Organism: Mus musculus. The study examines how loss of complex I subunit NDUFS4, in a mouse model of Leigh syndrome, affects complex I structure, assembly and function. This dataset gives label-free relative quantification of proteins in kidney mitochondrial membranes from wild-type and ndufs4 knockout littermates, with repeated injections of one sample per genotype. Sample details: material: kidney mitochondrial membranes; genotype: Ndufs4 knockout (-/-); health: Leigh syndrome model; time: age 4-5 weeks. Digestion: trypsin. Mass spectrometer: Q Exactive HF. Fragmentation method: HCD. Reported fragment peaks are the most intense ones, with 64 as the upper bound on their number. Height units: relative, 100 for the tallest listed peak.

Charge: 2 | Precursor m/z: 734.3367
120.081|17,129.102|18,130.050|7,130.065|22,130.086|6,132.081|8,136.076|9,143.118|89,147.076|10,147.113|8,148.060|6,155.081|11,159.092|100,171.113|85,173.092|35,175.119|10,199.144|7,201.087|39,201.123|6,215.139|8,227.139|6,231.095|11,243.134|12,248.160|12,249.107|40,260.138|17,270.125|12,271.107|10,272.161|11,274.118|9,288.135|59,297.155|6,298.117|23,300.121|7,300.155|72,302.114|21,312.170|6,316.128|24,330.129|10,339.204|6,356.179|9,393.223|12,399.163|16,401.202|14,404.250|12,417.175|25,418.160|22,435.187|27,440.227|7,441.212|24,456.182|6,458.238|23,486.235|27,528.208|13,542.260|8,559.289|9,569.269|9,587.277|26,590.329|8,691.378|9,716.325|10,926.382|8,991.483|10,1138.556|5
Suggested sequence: AEEFGNETWGVTK [0.90]
PTMs: none; Formula: C65H94N16O23; Theoretical neutral mass: 1466.6678 Da; Explained intensity: 27%; Taxon: Mus musculus; Peptide ends: one end was not made by the enzyme
Assignments: [(147.11, "y1"), (248.16, "y2"), (404.25, "y4"), (590.33, "y5"), (691.38, "y6"), (991.48, "y9"), (1138.56, "y10"), (201.09, "b2"), (330.13, "b3"), (129.10, "y1-H2O"), (130.09, "y1-NH3"), (173.09, "a2"), (399.16, "int. ETW-H2O"), (417.18, "int. ETW"), (120.08, "Imm-F"), (159.09, "Imm-W")]